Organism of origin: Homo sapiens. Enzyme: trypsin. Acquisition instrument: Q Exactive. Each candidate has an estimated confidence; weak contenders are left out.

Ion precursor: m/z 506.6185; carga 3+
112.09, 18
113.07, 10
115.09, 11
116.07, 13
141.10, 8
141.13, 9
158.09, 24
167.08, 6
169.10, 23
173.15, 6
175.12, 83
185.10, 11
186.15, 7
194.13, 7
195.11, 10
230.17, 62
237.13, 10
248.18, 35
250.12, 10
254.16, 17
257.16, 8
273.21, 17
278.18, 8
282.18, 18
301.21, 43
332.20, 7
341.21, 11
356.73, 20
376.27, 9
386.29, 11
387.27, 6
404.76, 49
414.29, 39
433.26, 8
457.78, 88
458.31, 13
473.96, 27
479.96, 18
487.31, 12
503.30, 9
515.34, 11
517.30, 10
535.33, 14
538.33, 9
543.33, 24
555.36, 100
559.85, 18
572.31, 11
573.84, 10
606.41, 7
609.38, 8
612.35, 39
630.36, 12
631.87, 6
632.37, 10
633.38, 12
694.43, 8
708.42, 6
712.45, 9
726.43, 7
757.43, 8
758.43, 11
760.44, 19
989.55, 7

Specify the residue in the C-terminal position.
The residue is arginine (R).

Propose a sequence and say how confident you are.
(+229.16)-ALES(+79.97)PRPALVR (confident, 99%)

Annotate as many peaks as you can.
175.12	y1+
387.27	y3+
458.31	y4+
555.36	y5+
278.18	y5++
404.76	y7++
301.21	b1+
414.29	b2+
543.33	b3+
158.09	y1-NH3+
257.16	y2-NH3+
538.33	y5-NH3+
694.43	y6-NH3+
612.35	b4-H3PO4+
433.26	b6-H3PO4++
517.30	b8-H3PO4++
573.84	b9-H3PO4++
273.21	a1+
386.29	a2+
515.34	a3+
473.96	precursor-H3PO4+++
141.10	internal PA-CO
169.10	internal PA
254.16	internal PR
282.18	internal PAL
535.33	internal PRPAL
112.09	imm(R-NH3)
230.17	tag ion